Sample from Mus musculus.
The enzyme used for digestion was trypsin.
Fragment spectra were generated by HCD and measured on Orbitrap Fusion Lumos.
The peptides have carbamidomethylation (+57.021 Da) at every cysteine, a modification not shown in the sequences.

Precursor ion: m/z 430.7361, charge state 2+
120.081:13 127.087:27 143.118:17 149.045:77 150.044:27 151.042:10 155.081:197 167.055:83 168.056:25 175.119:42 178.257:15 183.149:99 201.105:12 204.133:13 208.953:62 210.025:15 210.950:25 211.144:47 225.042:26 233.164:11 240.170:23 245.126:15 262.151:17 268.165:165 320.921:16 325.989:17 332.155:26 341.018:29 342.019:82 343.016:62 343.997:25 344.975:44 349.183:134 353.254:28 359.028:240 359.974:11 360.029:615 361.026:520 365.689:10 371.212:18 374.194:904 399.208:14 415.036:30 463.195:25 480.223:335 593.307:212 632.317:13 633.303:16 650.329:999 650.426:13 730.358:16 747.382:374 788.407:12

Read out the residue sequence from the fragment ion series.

From precursor m/z 430.7361 and charge 2+, the neutral mass comes to 859.458 Da.

Beginning at water plus a proton (19.018), read the y ions from the C-terminus:
y1 175.119: +156.101 = R
y2 262.151: +87.032 = S
y3 349.183: +87.032 = S
y4 480.223: +131.040 = M
y5 593.307: +113.084 = L/I
y6 650.329: +57.022 = G
y7 747.382: +97.053 = P
Subtract the last y ion from the whole peptide (MH+): 113.08 = L/I

Start at 1.007 (a proton) and follow the b series from the N-terminus:
b2 211.144: +210.137 = tentatively L/I + P, order unknown
b3 268.165: +57.021 = G

The peptide comes out as LPGLMSSR, calculated mass 859.459 Da. The masses do not tell L from I, so that choice is not read from the ladders.

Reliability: firm, 99%
Labelled peaks: 127.087 [int. PG-28], 155.081 [int. PG], 175.119 [y1], 183.149 [a2], 211.144 [b2], 240.170 [a3], 245.126 [y2-17], 262.151 [y2], 268.165 [b3], 332.155 [y3-17], 349.183 [y3], 374.194 [y7(2+)], 399.208 [int. PGLM], 463.195 [y4-17], 480.223 [y4], 593.307 [y5], 632.317 [y6-18], 633.303 [y6-17], 650.329 [y6], 730.358 [y7-17], 747.382 [y7]